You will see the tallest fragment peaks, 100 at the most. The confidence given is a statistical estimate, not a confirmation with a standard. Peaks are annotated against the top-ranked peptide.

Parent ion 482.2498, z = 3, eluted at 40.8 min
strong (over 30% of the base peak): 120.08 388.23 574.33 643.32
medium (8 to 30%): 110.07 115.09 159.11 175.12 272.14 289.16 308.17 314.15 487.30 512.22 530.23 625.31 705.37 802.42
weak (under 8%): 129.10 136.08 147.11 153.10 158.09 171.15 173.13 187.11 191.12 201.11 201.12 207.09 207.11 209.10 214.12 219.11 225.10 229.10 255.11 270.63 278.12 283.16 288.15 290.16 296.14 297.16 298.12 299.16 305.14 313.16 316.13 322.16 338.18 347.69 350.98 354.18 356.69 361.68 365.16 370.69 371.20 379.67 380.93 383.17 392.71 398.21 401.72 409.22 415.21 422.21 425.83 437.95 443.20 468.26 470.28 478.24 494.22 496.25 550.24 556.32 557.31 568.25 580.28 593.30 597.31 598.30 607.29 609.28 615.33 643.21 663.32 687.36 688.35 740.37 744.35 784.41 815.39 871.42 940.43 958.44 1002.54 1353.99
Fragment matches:
y1+ +R	175.12
y2+ +N	289.16
y3+ +V	388.23
y4+ +V	487.30
y5+ +S	574.33
y6+ +M	705.37
y7+ +P	802.42
y7++	401.72
y9+ +SL	1002.54
b4+	443.20
b5+ +S	530.23
b6+ +L	643.32
b6++	322.16
b7+ +P	740.37
b7++	370.69
b8+ +M	871.42
b9+ +S	958.44
y1-NH3+	158.09
y2-NH3+	272.14
y3-NH3+	371.20
y4-NH3+	470.28
y5-H2O+	556.32
y5-NH3+	557.31
y6-H2O+	687.36
y7-H2O+	784.41
y7-H2O++	392.71
y11-NH3++	597.31
b5-H2O+	512.22
b6-H2O+	625.31
b6-H2O++	313.16
b7-H2O++	361.68
b9-H2O+	940.43
a2+	207.11
a4+	415.21
a6+	615.33
int SV-CO	159.11
int SL-CO	173.13
int SV	187.11
int PM-CO	201.11
int SL	201.12
int HS-H2O	207.09
int AH	209.10
int VN	214.12
int HS	225.10
int PM	229.10
int SAH-H2O	278.12
int SAH	296.14
int PMS-H2O	298.12
int PMS	316.13
int HSL	338.18
int SAHS	383.17
int AHSL	409.22
imm(H)	110.07
imm(F)	120.08
Rank 1: FSAHSLPMSVVNR (99%)
Calculated monoisotopic mass: 1443.7293 Da | Error: -1.2 ppm | Bond coverage: 9 of 12 | Observed mass: 1443.728 Da | Residues whose order the peaks leave open: F1-H4

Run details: Sample organism: Homo sapiens. How were the ions fragmented? By HCD.